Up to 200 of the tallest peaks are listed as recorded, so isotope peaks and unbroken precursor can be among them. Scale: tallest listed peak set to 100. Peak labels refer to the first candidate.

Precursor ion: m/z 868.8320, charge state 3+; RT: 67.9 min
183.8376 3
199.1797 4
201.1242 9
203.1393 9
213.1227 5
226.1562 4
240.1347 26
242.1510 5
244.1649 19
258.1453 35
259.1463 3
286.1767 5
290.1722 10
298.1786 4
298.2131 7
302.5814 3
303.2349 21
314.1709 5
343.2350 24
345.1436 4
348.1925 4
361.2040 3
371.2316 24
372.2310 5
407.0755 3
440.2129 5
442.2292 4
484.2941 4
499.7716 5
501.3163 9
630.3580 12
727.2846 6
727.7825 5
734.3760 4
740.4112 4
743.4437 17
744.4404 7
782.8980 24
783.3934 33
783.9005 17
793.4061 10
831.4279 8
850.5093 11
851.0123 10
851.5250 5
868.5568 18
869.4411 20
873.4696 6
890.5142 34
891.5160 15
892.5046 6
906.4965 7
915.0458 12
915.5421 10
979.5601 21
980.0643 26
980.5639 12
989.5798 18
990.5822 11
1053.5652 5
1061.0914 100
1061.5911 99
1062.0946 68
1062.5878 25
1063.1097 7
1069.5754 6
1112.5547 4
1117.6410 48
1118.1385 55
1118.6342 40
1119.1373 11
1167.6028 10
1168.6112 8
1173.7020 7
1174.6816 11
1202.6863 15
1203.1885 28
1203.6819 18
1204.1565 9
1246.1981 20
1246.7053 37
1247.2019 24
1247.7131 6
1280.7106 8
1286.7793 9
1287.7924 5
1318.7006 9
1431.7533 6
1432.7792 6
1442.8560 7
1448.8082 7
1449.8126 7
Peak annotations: 201.1242 b2, 240.1347 b3-H2O, 258.1453 b3, 259.1463 b3 M+1, 298.2131 int. LK(prop), 343.2350 a4, 371.2316 b4, 372.2310 b4 M+1, 484.2941 y4-NH3, 501.3163 y4, 630.3580 y5, 743.4437 y6, 744.4404 y6 M+1, 850.5093 y14++, 851.0123 y14++ M+1, 890.5142 y7, 891.5160 y7 M+1, 915.0458 y15++, 915.5421 y15++ M+1, 979.5601 y16++, 980.0643 y16++ M+1, 980.5639 y16++ M+2, 989.5798 y8, 990.5822 y8 M+1, 1061.0914 y17++, 1061.5911 y17++ M+1, 1062.0946 y17++ M+2, 1062.5878 y17++ M+3, 1117.6410 y18++, 1118.1385 y18++ M+1, 1118.6342 y18++ M+2, 1119.1373 y18++ M+3, 1173.7020 y9, 1202.6863 y20++, 1203.1885 y20++ M+1, 1203.6819 y20++ M+2, 1246.1981 y21++, 1246.7053 y21++ M+1, 1247.2019 y21++ M+2, 1247.7131 y21++ M+3, 1286.7793 y10, 1287.7924 y10 M+1, 1318.7006 b12
Interpretation: ISGLIYEETRGVLK(prop)VFLENVIR
Estimated confidence: very likely, 90%
Lower-ranked matches: none close
PTMs: propionylation on K14; Molecular formula: C120H198N30O34; Monoisotopic mass: 2603.4687 Da; Error: +2.1 ppm; Intensity explained: 71%; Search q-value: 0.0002; Protein: Histone H4 (H4C1, P62805); Residues: 47-68; Species: Homo sapiens; Measured neutral mass: 2603.474 Da; Order not fixed by the main ion series: T9-V12, N19-R22

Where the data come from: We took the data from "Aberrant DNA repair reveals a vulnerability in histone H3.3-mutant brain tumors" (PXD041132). Source species: Homo sapiens. The sample: strain: U2OS; material: cells (histone gel bands from total extract). Proteins were digested with trypsin. MS2 spectra: HCD, acquired on Q Exactive HF.